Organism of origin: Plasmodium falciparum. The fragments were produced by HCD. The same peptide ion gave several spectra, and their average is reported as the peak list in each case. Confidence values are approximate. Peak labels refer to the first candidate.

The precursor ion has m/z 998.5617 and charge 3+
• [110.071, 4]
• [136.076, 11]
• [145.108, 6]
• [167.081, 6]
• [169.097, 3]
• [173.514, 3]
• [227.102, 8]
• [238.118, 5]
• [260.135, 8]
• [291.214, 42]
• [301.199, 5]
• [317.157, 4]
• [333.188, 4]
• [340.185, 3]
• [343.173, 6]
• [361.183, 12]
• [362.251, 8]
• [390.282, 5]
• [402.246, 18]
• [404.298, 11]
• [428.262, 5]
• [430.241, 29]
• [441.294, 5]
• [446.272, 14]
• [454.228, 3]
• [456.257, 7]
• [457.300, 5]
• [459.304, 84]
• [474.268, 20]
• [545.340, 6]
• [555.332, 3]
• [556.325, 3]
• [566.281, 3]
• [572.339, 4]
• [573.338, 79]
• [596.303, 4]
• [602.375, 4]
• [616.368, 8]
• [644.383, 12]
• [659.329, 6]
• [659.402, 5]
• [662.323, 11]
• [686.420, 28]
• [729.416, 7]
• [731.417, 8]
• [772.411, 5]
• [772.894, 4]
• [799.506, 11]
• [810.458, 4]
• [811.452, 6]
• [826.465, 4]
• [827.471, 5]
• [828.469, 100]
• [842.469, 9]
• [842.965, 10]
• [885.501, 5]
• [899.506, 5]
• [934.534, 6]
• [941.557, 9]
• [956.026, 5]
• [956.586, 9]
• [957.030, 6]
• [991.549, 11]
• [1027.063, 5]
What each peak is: 291.214 y1, 362.251 y2, 459.304 y3, 644.383 y5, 731.417 y6, 828.469 y7, 941.557 y8, 260.135 b1, 361.183 b2, 474.268 b3, 573.338 b4, 686.420 b5, 799.506 b6, 616.368 b8++, 729.416 b10++, 842.469 b12++, 956.026 b14++, 991.549 b15++, 1027.063 b16++, 441.294 y3-H2O, 556.325 y4-NH3, 810.458 y7-H2O, 811.452 y7-NH3, 343.173 b2-H2O, 456.257 b3-H2O, 555.332 b4-H2O, 333.188 a2, 446.272 a3, 545.340 a4, 169.097 internal PA, 227.102 internal PE, 340.185 internal PEL, 454.228 internal PELN, 566.281 internal PEPEL, 596.303 internal PELNAA, 659.329 internal C[Carbamidomethyl]K[iTRAQ4plex]PE, 659.402 internal LLC[Carbamidomethyl]K[iTRAQ4plex], 145.108 intact tag, 842.965 b12++ isotope
Potential peptides:
1) [iTRAQ4plex]-DTIVLLC[Carbamidomethyl]K[iTRAQ4plex]PEPELNAAIPSANPAK[iTRAQ4plex]: 0.99
Theoretical neutral mass: 2992.6633 Da
Intensity explained: 76%
Cleavages seen: 18 of 23
Stretches of unproven order: C7-K8, P9-E10, P11-E12, L13-N14, A20-N21